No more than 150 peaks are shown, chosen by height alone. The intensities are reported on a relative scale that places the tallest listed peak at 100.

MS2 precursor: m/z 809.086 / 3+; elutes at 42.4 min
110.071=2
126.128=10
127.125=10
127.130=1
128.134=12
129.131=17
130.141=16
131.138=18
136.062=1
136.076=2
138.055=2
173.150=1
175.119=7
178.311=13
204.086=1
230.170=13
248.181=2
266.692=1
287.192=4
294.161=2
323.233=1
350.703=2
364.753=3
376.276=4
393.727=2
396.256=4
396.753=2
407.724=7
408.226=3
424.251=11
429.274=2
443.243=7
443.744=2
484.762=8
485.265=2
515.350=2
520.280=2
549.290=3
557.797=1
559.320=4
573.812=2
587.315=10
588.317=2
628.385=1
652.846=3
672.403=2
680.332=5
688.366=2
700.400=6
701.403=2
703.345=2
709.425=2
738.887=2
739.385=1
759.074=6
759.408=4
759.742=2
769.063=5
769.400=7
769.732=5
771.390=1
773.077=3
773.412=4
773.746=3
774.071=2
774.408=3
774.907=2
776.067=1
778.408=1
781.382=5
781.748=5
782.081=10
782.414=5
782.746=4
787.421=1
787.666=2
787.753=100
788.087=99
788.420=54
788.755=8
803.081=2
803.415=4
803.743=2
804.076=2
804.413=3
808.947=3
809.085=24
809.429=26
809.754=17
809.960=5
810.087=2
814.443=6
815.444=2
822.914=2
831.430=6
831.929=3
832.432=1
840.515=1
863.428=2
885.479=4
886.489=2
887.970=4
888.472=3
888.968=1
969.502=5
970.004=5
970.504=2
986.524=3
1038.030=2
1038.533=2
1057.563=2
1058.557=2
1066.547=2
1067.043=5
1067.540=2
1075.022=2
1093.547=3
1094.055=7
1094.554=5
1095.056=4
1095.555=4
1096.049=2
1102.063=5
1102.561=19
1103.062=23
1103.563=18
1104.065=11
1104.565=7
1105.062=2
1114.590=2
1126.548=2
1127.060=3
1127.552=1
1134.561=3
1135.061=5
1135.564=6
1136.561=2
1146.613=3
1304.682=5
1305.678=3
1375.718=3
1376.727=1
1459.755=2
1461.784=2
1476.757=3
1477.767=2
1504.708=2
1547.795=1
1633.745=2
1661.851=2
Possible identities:
1) (+229.16)-GHYLNATAGTC(+57.02)EEM(+15.99)IK(+229.16)R - possible
2) (+229.16)-GHYLNATAGTC(+57.02)EEM(+15.99)LK(+229.16)R - possible
Mass alone cannot separate the I and L versions.
Neutral mass: 2424.236 Da
Ion assignments under the best match: imm. H at 110.07, reporter at 126.13, reporter at 127.13, reporter at 127.13, reporter at 128.13, reporter at 129.13, reporter at 130.14, reporter at 131.14, imm. Y at 136.08, y1 at 175.12, cleaved tag at 230.17, y2(2+) at 266.69, b1 at 287.19, b3(2+) at 294.16, y3(2+) at 323.23, b4(2+) at 350.70, y4-CH4SO(2+) at 364.75, a2 at 396.26, y4(2+) at 396.75, b5(2+) at 407.72, b5(2+) iso1 at 408.23, b2 at 424.25, b6(2+) at 443.24, b6(2+) iso1 at 443.74, b7-H2O(2+) at 484.76, b7-H2O(2+) iso1 at 485.27, y2-NH3 at 515.35, b8-H2O(2+) at 520.28, b9(2+) at 557.80, a3 at 559.32, b3 at 587.32, b3 iso1 at 588.32, a4 at 672.40, b4 at 700.40, b4 iso1 at 701.40, parent-CH4SO(3+) at 787.75, parent-CH4SO(3+) iso1 at 788.09, parent-CH4SO(3+) iso2 at 788.42, parent-CH4SO(3+) iso3 at 788.76, parent-H2O(3+) at 803.08, parent-NH3(3+) at 803.42, parent-NH3(3+) iso1 at 803.74, parent-NH3(3+) iso2 at 804.08, parent-NH3(3+) iso3 at 804.41, parent(3+) at 809.09, b5 at 814.44, b5 iso1 at 815.44, y13-CH4SO(2+) at 831.43, y13-CH4SO(2+) iso1 at 831.93, y13-CH4SO(2+) iso2 at 832.43, y13(2+) at 863.43, b6 at 885.48, b6 iso1 at 886.49, b7-NH3 at 969.50, b7-NH3 iso1 at 970.50, b7 at 986.52, b8 at 1057.56, b8 iso1 at 1058.56, b9 at 1114.59, y7-CH4SO at 1146.61, y9-CH4SO at 1304.68, y9-CH4SO iso1 at 1305.68, y10-CH4SO at 1375.72, y10-CH4SO iso1 at 1376.73, b12 at 1504.71, b13 at 1633.75, y13-CH4SO at 1661.85

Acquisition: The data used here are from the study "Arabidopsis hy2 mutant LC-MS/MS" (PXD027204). Species sampled: Arabidopsis thaliana. The proteins underwent trypsin digestion. Precursors were fragmented using HCD; instrument: Orbitrap Fusion Lumos.